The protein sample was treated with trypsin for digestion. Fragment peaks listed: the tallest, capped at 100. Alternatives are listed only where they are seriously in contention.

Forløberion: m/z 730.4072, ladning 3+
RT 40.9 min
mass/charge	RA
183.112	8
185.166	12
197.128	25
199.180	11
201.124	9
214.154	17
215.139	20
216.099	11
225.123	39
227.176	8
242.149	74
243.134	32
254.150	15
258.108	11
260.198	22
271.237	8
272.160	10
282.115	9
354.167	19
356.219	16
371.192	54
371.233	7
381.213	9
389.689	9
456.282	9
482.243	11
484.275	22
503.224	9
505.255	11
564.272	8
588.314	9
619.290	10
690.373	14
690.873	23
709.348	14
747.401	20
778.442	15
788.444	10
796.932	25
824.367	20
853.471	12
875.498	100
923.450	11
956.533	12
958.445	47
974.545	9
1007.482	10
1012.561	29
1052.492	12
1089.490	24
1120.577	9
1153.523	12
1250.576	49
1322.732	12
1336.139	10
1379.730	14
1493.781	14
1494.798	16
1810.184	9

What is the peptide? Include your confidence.
* LQELIVNGPNVHPGANYLLK (confidence 0.99)

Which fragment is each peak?
internal LI-CO	199.180
a2+	214.154
internal EL-CO	215.139
b2-NH3+	225.123
internal LI	227.176
b2+	242.149
internal EL	243.134
internal QE	258.108
y2+	260.198
b3-NH3+	354.167
internal ELI	356.219
b3+	371.192
y7-NH3++	381.213
a4+	456.282
b4+	484.275
internal PGANY	503.224
y13++	690.373
y13++ isotope	690.873
y14++	747.401
y7+	778.442
y15++	796.932
y16++	853.471
y8+	875.498
y18++	974.545
y9+	1012.561
y12+	1322.732
y13+	1379.730
y14+	1493.781

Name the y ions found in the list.
y2, y7, y8, y9, y12, y13, y14, y15, y16 and y18.

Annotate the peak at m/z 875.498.
m/z 875.498 is assigned as y8+, that is, the last 8 residues (PGANYLLK), charge 1+.